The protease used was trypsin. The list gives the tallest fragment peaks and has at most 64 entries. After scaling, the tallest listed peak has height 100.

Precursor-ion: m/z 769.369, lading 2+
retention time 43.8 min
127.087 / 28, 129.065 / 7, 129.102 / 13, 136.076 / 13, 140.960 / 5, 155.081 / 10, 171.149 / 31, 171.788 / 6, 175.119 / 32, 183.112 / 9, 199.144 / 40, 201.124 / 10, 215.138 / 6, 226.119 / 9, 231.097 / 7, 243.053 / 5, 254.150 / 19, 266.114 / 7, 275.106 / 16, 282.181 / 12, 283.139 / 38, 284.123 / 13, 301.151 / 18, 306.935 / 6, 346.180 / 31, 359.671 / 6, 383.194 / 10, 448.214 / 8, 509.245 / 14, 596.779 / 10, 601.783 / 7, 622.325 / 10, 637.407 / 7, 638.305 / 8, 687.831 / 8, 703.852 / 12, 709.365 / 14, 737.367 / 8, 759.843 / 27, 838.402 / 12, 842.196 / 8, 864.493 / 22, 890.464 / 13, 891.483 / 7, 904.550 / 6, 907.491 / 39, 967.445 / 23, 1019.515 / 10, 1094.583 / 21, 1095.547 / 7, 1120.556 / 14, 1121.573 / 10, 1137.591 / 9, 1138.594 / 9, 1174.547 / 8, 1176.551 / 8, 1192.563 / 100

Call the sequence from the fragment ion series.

The precursor has m/z 769.369 and charge 2+, which gives a neutral mass of 1536.723 Da.

The y ions, taken from the C-terminus, build up from water plus a proton (19.018):
y1 175.119: +156.101 = R
y? 509.245: +334.126 = a stretch of undetermined residues
y? 622.325: +113.080 = L/I
y? 709.365: +87.040 = S
y? 838.402: +129.037 = E
y? 967.445: +129.043 = E
What remains between the final y ion and the whole peptide (MH+)? 570.29 = a stretch of undetermined residues

Starting from a proton (1.007), the b series reads from the N-terminus:
b2 199.144: +198.137 = a mass that would fit V + V
b3 346.180: +147.036 = M(+15.99)
b? 1192.563: +846.383 = a stretch of undetermined residues
Interval from the last b ion to the full peptide (MH+ less H2O): 327.16 = a stretch of undetermined residues

Given the precursor mass, the b ion at 346.180 and the y ion at 967.445 break bonds that are 225.11 apart: a gap consistent with P + Q
Given the precursor mass, the b ion at 1192.563 and the y ion at 509.245 break bonds that are 163.07 apart: Y
Given the precursor mass, the b ion at 1192.563 and the y ion at 175.119 break bonds that are 171.06 apart: a gap consistent with G + N

These singly charged ions give only part of the sequence: {198.137}M[Oxidation]{225.11}EESLY{171.06}R. Read L as L or I.

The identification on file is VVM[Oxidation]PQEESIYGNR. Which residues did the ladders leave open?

198.137 = VV (calculated 198.137)
225.11 = PQ (calculated 225.111)
171.06 = GN (calculated 171.064)
Calculated mass 1536.724 Da; observed 1536.723 Da.

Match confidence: 0.99
Marked peaks:
  136.076 immonium Y
  171.149 a2
  175.119 y1
  199.144 b2
  282.181 b3-CH4SO
  346.180 b3
  509.245 y4
  596.779 y10++
  622.325 y5
  709.365 y6
  737.367 p-CH4SO++
  838.402 y7
  967.445 y8
  1174.547 b10-H2O
  1192.563 b10